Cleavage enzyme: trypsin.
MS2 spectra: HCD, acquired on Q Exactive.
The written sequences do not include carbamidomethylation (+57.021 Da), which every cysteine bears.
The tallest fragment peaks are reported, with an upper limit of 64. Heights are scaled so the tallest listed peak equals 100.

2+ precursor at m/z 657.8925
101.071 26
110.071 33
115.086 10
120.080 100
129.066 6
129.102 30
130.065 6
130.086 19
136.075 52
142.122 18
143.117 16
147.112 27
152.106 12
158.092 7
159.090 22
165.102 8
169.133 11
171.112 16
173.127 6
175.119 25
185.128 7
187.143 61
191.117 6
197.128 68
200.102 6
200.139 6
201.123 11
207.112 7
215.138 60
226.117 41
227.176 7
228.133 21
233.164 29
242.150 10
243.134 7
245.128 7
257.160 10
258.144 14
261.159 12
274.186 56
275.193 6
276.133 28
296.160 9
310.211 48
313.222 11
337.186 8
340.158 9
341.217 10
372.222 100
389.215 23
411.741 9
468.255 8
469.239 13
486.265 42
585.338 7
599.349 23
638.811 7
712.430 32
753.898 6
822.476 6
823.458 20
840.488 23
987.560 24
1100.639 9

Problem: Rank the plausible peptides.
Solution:
- LTLFQLINPQK (confidence 99%)

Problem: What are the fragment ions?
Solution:
  101.071 Imm-Q
  120.080 Imm-F
  129.102 y1-H2O
  130.086 y1-NH3
  147.112 y1
  187.143 a2
  197.128 b2-H2O
  200.139 int(IN-CO)
  215.138 b2
  226.117 int(PQ)
  227.176 int(LI)
  228.133 int(IN)
  233.164 int(LF-CO)
  242.150 int(QL)
  257.160 y2-H2O
  258.144 y2-NH3
  261.159 int(LF)
  276.133 int(FQ)
  310.211 b3-H2O
  340.158 int(NPQ)
  341.217 int(LIN)
  372.222 y3
  389.215 int(LFQ)
  468.255 y4-H2O
  469.239 y4-NH3
  486.265 y4
  585.338 b5-H2O
  599.349 y5
  712.430 y6
  823.458 y7-NH3
  840.488 y7
  987.560 y8
  1100.639 y9